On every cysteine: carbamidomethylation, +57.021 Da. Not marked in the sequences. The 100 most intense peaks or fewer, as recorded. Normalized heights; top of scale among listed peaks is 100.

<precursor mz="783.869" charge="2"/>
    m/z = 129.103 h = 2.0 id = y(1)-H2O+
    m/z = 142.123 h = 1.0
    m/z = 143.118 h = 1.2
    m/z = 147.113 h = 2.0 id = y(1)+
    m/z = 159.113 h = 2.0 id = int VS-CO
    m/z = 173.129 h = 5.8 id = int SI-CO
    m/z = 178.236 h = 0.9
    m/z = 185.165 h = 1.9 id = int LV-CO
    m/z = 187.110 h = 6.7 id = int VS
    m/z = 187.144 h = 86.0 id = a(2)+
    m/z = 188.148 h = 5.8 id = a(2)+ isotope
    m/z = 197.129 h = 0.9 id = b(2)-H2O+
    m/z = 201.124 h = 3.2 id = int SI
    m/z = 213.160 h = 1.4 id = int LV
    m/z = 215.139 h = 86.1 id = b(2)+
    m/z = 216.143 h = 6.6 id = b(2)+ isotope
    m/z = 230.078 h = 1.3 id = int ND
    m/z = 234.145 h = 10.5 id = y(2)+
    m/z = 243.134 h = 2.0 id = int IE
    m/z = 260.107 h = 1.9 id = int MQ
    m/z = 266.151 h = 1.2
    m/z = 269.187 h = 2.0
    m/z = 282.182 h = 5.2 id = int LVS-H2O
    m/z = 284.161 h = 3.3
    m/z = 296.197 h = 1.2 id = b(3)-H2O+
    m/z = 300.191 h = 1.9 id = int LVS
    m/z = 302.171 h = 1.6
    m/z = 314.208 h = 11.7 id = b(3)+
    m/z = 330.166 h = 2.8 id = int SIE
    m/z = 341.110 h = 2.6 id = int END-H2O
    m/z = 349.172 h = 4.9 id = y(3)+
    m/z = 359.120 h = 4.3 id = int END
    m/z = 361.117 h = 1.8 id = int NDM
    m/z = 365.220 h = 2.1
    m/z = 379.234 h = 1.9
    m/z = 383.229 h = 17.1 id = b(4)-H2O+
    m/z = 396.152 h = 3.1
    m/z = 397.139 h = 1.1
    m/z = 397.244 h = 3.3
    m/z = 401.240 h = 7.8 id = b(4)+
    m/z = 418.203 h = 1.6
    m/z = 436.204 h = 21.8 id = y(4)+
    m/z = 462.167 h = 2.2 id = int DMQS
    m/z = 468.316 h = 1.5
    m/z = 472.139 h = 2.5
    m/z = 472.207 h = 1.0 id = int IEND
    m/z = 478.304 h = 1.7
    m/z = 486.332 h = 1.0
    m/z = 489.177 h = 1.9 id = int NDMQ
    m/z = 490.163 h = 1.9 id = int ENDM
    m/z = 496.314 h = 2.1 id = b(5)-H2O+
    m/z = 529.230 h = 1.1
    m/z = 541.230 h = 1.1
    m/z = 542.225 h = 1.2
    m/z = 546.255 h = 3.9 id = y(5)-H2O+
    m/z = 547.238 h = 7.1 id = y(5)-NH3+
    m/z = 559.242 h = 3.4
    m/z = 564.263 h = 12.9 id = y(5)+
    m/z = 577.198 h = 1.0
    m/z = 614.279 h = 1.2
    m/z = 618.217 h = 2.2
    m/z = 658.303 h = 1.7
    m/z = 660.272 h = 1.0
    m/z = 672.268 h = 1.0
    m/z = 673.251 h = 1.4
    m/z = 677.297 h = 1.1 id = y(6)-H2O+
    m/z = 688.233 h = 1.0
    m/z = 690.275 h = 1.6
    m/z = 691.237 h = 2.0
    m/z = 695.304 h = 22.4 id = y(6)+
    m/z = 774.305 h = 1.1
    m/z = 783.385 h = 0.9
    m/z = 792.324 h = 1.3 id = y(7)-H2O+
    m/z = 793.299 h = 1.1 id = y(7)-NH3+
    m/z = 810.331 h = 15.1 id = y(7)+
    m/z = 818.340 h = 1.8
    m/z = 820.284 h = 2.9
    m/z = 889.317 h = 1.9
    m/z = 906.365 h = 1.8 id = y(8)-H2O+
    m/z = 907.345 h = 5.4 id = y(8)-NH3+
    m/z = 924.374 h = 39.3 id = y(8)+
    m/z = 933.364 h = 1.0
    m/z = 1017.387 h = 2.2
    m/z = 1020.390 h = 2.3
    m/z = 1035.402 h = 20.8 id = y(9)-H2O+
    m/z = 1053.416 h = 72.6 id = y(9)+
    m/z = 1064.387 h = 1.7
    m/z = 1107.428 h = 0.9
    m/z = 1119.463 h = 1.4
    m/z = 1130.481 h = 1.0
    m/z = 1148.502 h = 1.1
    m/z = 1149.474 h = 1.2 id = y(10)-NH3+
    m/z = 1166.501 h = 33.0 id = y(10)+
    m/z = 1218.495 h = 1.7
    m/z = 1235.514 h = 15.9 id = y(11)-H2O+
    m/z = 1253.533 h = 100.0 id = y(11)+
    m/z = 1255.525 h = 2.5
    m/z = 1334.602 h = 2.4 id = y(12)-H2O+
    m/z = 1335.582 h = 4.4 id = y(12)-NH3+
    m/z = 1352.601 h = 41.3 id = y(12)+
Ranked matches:
- TLVSIENDMQSDSK: confident, 99%
Modifications: none | Source protein: Heat shock protein 75 kDa, mitochondrial (LOC113508241, A0A7E5X1F1) | Protein positions: 540-553 | Species: Trichoplusia ni | Observed mass: 1565.723 Da | Stretches of unproven order: T1-L2

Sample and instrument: The study covers Spodoptera frugiperda and Trichoplusia ni. Enzyme used for proteolysis: trypsin. Note that fragments of known charge are reported as if singly charged.